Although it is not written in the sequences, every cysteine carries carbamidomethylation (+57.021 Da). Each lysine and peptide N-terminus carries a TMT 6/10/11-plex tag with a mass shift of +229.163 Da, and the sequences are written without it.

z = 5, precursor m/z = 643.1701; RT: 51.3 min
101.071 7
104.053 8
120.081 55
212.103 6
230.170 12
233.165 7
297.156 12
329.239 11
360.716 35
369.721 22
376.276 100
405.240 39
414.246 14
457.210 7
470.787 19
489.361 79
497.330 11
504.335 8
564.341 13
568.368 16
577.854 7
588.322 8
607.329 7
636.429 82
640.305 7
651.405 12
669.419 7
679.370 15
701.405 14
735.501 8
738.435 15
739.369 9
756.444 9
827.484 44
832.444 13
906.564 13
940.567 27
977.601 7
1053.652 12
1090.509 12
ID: VPAATSAIITNDGIGINPAQTAGNVFLK, probability 99%
Modifications: only the fixed ones
Elemental formula: C138[13C]8H241N35[15N]2O43
Error: +3.8 ppm
Intensity explained: 67%
Bonds covered: 14 of 27
From protein: Ubiquitin-fold modifier 1 (Ufm1, Q5BJP3)
Residues: 42-69
Taxon: Rattus norvegicus
Observed mass: 3210.814 Da
Annotation:
ion	m/z
y1	376.276
y3	636.429
y2	489.361
immonium F	120.081
b7	827.484
b8	940.567
b4	568.368
b6-H2O	738.435
y6	906.564
cleaved tag	230.170
internal PAQ	297.156
b5-H2O	651.405
b9	1053.652
b1	329.239
b3	497.330
b6	756.444
y4	735.501
b5	669.419
immonium Q	101.071
y7	977.601
internal NP	212.103

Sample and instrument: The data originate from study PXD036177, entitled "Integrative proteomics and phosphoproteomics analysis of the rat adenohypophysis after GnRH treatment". Sample from Rattus norvegicus. Sample details: material: adenohypophysis; multiplexed conditions: negative control and GnRH (gonadorelin) treated. Enzyme used for proteolysis: trypsin. Instrument: Q Exactive HF, HCD.